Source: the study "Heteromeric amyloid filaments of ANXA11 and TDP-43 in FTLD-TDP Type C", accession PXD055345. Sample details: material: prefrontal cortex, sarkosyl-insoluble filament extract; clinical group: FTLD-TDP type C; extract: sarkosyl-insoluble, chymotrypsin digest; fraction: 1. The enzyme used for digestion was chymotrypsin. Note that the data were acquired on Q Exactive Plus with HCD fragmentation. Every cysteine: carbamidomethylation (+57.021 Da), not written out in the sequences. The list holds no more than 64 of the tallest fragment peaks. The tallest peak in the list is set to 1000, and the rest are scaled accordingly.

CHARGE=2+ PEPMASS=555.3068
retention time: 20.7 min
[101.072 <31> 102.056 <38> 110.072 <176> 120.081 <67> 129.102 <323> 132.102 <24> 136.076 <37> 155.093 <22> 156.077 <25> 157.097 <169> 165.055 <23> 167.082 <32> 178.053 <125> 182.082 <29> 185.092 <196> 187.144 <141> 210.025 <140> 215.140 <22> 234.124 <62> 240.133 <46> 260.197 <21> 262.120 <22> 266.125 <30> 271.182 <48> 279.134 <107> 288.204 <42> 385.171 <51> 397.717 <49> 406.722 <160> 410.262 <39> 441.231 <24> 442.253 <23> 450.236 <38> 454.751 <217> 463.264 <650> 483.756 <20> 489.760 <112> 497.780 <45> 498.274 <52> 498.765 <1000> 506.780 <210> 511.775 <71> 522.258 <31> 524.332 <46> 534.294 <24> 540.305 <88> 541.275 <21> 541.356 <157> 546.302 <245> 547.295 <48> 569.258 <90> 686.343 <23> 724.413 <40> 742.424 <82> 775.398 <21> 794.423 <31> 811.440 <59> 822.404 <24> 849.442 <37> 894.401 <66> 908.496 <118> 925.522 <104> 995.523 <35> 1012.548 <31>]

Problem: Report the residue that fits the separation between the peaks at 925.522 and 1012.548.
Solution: Subtraction gives 87.026, which matches the residue mass of serine (S) (87.032).

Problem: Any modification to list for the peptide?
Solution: No.

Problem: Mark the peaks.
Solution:
132.102  y1+
288.204  y2+
541.356  y4+
925.522  y8+
463.264  y8++
1012.548  y9+
506.780  y9++
185.092  b2+
569.258  b6+
822.404  b8+
489.760  b9++
524.332  y4-NH3+
724.413  y6-NH3+
811.440  y7-NH3+
908.496  y8-NH3+
454.751  y8-NH3++
995.523  y9-NH3+
497.780  y9-H2O++
167.082  b2-H2O+
157.097  a2+
546.302  precursor-H2O++
385.171  internal PSAE
410.262  internal PRR
102.056  E immonium

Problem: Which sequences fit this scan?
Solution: PSPSAEPRRL
Est. probability: 99%

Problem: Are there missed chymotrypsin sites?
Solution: No, none.

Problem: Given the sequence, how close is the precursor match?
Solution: Calculated m/z 555.3067 implies an error of +0.1 ppm.

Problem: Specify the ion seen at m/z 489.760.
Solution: Peak at m/z 489.760, assigned b9++: the first 9 residues (PSPSAEPRR), charge 2+.

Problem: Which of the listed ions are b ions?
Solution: b2, b6, b8 and b9.